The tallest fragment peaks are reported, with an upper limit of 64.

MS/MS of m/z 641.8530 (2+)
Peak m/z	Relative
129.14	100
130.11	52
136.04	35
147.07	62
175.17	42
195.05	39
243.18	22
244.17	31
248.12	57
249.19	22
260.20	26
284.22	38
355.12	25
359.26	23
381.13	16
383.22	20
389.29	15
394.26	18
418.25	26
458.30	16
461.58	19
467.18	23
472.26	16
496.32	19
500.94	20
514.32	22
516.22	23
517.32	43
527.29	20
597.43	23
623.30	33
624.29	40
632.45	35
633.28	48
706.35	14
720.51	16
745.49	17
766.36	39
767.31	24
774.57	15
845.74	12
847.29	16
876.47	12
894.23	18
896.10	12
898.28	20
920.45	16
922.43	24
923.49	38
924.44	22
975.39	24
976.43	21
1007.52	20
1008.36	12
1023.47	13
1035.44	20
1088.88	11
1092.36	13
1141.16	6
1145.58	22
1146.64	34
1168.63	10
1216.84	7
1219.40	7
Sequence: HGLTEIDVGITK [firm, 99%]
Modified residues: none; Molecular formula: C56H95N15O19; Calculated mass: 1281.6929 Da; Intensity explained: 35%; Backbone bonds with an ion: 10 of 11; Order taken from the database: T4-E5
Labelled peaks: 129.14 [y_1-18], 147.07 [y_1], 248.12 [y_2], 517.32 [y_5], 195.05 [b_2], 766.36 [b_7], 632.45 [y_6], 418.25 [y_4], 975.39 [y_9], 922.43 [b_9], 767.31 [b_7 13C], 1145.58 [y_11], 1035.44 [b_10], 1007.52 [a_10], 745.49 [y_7], 381.13 [a_4]

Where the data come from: Origin (species): Xenopus laevis. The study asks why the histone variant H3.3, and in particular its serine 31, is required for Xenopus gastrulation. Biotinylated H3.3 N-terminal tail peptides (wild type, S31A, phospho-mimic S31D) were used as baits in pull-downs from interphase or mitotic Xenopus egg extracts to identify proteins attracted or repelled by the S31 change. Sample details: material: egg extract; extract: biotinylated H3.3 N-terminal tail peptide pull-down, streptavidin beads. Enzyme: trypsin. Instrument: Orbitrap Fusion; fragmentation: HCD. Fragments were measured at unit resolution, so match them within 0.5 m/z.